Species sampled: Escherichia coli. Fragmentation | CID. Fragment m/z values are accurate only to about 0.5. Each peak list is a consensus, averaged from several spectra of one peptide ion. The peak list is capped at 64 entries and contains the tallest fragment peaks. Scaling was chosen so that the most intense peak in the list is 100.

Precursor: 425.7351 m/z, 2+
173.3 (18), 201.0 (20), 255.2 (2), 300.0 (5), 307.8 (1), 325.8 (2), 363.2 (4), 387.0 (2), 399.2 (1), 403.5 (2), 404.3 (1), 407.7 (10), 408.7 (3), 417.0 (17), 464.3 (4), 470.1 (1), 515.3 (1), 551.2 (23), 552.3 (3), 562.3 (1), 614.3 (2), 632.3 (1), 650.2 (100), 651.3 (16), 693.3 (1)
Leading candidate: TVVSTSTR
Probability: 99%
Close rivals: none
Matched intensity: 72%
Bonds covered: 4 of 7
Source protein: Aconitate hydratase B (acnB, P36683)
Location: 784-791
Species: Escherichia coli
Peak labels: 201.0 b2, 300.0 b3, 363.2 y3, 464.3 y4, 551.2 y5, 552.3 y5 isotope, 650.2 y6, 651.3 y6 isotope